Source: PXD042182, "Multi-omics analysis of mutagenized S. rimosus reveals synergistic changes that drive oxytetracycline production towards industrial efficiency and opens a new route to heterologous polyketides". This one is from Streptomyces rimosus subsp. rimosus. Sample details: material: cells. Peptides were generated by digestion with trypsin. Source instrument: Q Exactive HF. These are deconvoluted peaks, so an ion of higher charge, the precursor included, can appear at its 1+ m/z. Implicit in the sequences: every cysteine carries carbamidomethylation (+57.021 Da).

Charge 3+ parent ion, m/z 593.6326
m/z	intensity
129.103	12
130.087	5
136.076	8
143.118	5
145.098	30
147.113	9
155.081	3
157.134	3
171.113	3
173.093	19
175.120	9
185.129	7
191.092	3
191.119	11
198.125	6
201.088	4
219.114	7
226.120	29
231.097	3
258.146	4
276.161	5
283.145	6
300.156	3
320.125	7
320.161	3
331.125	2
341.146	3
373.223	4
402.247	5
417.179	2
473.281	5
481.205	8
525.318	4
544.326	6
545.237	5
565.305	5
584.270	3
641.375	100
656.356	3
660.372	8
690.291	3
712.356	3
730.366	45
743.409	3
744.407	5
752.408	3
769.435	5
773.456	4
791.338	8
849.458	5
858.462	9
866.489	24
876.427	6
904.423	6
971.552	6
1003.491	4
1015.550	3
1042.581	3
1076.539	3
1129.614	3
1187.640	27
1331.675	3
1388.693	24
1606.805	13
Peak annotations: [(129.103, "y1-H2O"), (130.087, "y1-NH3"), (145.098, "a2"), (147.113, "y1"), (155.081, "b2-H2O"), (173.093, "b2"), (258.146, "y2-H2O"), (276.161, "y2"), (320.161, "b3"), (331.125, "internal AGSD"), (565.305, "y10 2+"), (712.356, "y6-H2O"), (730.366, "y6"), (858.462, "y7"), (971.552, "y8"), (1042.581, "y9"), (1129.614, "y10"), (1331.675, "y12"), (1388.693, "y13"), (1606.805, "y15")]
Top candidate: TAFAGSDSALKPEEVEK
Certainty: 0.99
Monoisotopic mass: 1777.8734 Da
Error: +1.4 ppm
Cleavages seen: 11 of 16
Taxon: Streptomyces rimosus
Measured neutral mass: 1777.876 Da
Termini: one end was not made by the enzyme
Residues the ladder does not order: T1-A2, S6-D7, P12-V15